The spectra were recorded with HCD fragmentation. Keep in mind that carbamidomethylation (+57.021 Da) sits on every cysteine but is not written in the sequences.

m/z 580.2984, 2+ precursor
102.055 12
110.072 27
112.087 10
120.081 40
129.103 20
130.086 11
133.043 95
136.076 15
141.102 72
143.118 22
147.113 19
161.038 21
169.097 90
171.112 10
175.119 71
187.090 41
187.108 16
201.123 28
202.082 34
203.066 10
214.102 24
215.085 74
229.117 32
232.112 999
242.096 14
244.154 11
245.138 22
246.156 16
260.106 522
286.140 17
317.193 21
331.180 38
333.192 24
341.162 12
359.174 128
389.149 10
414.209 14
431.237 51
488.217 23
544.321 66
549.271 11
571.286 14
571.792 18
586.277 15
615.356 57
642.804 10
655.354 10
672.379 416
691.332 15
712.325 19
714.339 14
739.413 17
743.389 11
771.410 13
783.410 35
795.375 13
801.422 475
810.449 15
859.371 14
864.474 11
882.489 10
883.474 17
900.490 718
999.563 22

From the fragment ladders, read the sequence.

Converting the precursor at m/z 580.2984 (2+) to neutral mass gives 1158.582 Da.

y ladder, read from the C-terminal end, beginning with water plus a proton (19.018):
y1 175.119: +156.101 = R
y2 246.156: +71.037 = A
y3 317.193: +71.037 = A
y4 431.237: +114.044 = N
y5 544.321: +113.084 = L/I
y6 615.356: +71.035 = A
y7 672.379: +57.023 = G
y8 801.422: +129.043 = E
y9 900.490: +99.068 = V
y10 999.563: +99.073 = V
Interval from the last y ion to the full peptide (MH+): 160.03 = C(+57.02)

Start at 1.007 (a proton) and follow the b series from the N-terminus:
b2 260.106: +259.099 = maybe C(+57.02) + V, or M + Q; order not shown
b3 359.174: +99.068 = V
b4 488.217: +129.043 = E

The peptide in the match is CVVEGALNAAR, at 1158.582 Da by calculation. Telling L from I takes more than these masses.

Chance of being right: 99%
Ions assigned:
232.112	a2
900.490	y9
260.106	b2
801.422	y8
672.379	y7
359.174	b3
133.043	a1
175.119	y1
544.321	y5
615.356	y6
431.237	y4
331.180	a3
783.410	y8-H2O
229.117	int. VE
201.123	int. VE-CO
488.217	b4
999.563	y10
317.193	y3
286.140	int. VEG
246.156	y2
414.209	y4-NH3
242.096	b2-H2O
341.162	b3-H2O
102.055	E immonium
112.087	R-NH3 immonium
655.354	y7-NH3